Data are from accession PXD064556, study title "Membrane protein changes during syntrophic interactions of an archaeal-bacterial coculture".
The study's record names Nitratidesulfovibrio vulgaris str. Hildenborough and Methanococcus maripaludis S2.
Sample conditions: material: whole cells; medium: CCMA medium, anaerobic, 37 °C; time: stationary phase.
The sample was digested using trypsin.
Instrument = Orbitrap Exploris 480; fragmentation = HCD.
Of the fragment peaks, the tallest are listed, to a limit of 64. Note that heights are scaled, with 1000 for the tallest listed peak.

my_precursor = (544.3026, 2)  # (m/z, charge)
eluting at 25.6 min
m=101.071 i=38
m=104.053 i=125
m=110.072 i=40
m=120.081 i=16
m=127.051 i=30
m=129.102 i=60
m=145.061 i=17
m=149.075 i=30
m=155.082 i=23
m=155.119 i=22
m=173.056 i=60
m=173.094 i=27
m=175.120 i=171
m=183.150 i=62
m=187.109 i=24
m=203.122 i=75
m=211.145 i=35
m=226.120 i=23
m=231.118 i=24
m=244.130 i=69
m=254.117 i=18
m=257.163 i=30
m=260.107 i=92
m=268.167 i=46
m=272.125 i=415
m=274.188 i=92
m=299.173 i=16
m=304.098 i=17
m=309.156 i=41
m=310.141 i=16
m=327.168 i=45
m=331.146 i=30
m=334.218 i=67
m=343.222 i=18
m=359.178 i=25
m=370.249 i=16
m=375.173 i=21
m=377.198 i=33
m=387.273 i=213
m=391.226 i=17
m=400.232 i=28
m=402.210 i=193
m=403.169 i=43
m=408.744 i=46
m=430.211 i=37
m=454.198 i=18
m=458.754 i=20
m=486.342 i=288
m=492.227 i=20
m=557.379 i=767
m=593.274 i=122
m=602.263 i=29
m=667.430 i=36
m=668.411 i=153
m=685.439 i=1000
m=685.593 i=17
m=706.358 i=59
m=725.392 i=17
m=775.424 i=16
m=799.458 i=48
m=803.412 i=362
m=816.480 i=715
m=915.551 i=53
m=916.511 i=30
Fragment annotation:
175.120 → y1 +R
274.188 → y2 +V
387.273 → y3 +I
486.342 → y4 +V
557.379 → y5 +A
685.439 → y6 +Q
343.222 → y6²⁺
816.480 → y7 +M
408.744 → y7²⁺
915.551 → y8 +V
173.056 → b2 +GD
272.125 → b3 +V
403.169 → b4 +M
602.263 → b6 +QA
257.163 → y2-NH3
370.249 → y3-NH3
668.411 → y6-NH3
799.458 → y7-NH3
400.232 → y7-NH3²⁺
254.117 → b3-H2O
145.061 → a2
244.130 → a3
375.173 → a4
203.122 → int(VM-CO)
231.118 → int(VM)
260.107 → int(MQ)
299.173 → int(QAV)
331.146 → int(MQA)
359.178 → int(VMQ)
430.211 → int(VMQA)
101.071 → immonium Q
104.053 → immonium M
Likeliest peptide: GDVMQAVIVR
Match probability: 99%
Modified residues: none
Calculated monoisotopic mass: 1086.5856 Da
Precursor error: +4.7 ppm
Intensity explained: 75%
From protein: Large ribosomal subunit protein uL14 (rplN, Q72CH0)
Observed mass: 1086.591 Da